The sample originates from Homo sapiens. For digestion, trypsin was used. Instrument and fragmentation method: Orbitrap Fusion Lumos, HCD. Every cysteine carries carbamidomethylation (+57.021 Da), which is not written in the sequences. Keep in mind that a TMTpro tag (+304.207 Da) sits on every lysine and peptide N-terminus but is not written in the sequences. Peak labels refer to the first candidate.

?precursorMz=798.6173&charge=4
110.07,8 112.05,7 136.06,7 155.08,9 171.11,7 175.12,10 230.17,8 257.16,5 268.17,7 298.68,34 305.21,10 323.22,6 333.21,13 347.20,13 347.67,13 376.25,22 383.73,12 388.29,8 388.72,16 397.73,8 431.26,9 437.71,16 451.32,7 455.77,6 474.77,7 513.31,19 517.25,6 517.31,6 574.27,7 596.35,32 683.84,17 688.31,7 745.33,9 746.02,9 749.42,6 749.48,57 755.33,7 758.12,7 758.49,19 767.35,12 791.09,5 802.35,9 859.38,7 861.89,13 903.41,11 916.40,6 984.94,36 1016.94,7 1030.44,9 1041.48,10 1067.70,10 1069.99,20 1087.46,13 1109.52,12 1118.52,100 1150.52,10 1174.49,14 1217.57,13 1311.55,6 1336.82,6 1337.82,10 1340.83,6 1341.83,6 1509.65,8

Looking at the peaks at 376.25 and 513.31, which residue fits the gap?
Taking the difference yields 137.06, in agreement with histidine (H), residue mass 137.06.

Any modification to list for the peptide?
Affirmative: phosphorylation on T3 and oxidation on M10.

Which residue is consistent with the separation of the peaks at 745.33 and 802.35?
The gap is 57.02, which matches glycine (G), residue mass 57.02.

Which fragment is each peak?
175.12: y1, 517.25: y7, 574.27: y8, 688.31: y10, 745.33: y11, 802.35: y12, 859.38: y13, 916.40: y14, 1030.44: y16, 1087.46: y17, 1174.49: y18, 1311.55: y19, 1509.65: y21, 755.33: y21^2, 861.89: y23^2, 1016.94: y25^2, 1150.52: y28^2, 767.35: y28^3, 376.25: b1, 513.31: b2, 257.16: b2^2, 347.67: b3^2, 984.94: y25-CH4SO^2, 1118.52: y28-CH4SO^2, 596.35: b3-H3PO4, 298.68: b3-H3PO4^2, 347.20: b4-H3PO4^2, 397.73: b5-H3PO4^2, 437.71: b5-H2O^2, 474.77: b7-H3PO4^2, 155.08: int(PG), 171.11: int(GI), 268.17: int(PGI), 110.07: immonium H, 305.21: intact tag

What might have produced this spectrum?
* AHT[+79.9663]PTPGIYM[+15.9949]GRPTHSGGGGGGGGGGGGGGGGR | 98%

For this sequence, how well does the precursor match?
The m/z calculates to 798.6182, so the error is -1.1 ppm.